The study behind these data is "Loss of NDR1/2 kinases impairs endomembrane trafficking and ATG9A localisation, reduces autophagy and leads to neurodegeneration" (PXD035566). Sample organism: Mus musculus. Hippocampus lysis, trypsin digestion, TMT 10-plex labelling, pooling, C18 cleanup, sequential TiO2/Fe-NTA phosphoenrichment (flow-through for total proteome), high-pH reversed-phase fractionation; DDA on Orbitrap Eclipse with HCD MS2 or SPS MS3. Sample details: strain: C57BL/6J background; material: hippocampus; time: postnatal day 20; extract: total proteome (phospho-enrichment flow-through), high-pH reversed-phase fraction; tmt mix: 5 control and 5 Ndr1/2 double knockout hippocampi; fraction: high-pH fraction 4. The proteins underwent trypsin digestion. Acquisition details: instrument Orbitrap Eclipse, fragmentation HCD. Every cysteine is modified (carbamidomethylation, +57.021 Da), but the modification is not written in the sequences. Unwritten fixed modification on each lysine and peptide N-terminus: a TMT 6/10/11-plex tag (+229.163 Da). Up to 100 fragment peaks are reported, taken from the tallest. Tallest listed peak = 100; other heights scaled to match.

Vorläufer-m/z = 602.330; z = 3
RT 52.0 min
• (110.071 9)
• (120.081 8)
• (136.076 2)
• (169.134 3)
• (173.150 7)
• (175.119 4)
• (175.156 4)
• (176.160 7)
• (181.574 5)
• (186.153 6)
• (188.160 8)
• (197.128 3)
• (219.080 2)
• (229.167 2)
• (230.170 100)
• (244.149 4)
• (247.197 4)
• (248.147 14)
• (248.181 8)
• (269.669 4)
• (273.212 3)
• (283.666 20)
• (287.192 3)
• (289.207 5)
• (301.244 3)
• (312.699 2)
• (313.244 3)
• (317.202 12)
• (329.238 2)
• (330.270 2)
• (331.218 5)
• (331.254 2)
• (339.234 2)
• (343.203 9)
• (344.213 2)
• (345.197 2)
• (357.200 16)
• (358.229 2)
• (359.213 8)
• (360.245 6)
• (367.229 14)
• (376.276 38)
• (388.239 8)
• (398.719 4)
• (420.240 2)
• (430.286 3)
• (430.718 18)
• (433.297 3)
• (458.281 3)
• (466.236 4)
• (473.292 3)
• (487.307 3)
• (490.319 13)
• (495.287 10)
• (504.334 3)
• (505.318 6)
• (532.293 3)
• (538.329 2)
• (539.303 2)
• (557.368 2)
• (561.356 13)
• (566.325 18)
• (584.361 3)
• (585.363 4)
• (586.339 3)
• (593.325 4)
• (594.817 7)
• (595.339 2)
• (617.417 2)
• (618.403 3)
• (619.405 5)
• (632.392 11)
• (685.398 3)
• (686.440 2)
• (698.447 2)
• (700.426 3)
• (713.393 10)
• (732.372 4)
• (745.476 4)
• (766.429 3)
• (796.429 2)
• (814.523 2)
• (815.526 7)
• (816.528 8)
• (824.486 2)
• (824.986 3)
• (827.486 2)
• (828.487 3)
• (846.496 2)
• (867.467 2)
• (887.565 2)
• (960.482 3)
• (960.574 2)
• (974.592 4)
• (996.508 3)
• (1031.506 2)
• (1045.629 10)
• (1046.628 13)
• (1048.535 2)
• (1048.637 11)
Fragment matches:
| m/z | ion |
|---|---|
| 376.276 | y1 +K |
| 490.319 | y2 +N |
| 561.356 | y3 +A |
| 632.392 | y4 +A |
| 745.476 | y5 +L |
| 367.229 | b1 +H |
| 495.287 | b2 +Q |
| 248.147 | b2++ |
| 566.325 | b3 +A |
| 283.666 | b3++ |
| 713.393 | b4 +F |
| 357.200 | b4++ |
| 430.718 | b5++ +M(+15.99) |
| 466.236 | b6++ +A |
| 473.292 | y2-NH3 |
| 796.429 | b5-CH4SO |
| 867.467 | b6-CH4SO |
| 996.508 | b7-CH4SO |
| 339.234 | a1 |
| 538.329 | a3 |
| 685.398 | a4 |
| 110.071 | imm H |
| 120.081 | imm F |
| 230.170 | intact tag |
Possible identities:
1) HQAFM(+15.99)AELAANK (confidence 99%)
Modified residues: oxidation on M5
Calculated monoisotopic mass: 1803.9707 Da
Share of listed intensity explained: 52%
Backbone bonds with an ion: 11 of 11
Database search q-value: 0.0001
From protein: Spectrin beta chain (Sptbn2, Q68FG2)
Position in protein: 1319-1330
Protein's organism: Mus musculus
Measured neutral mass: 1803.968 Da
Order taken from the database: none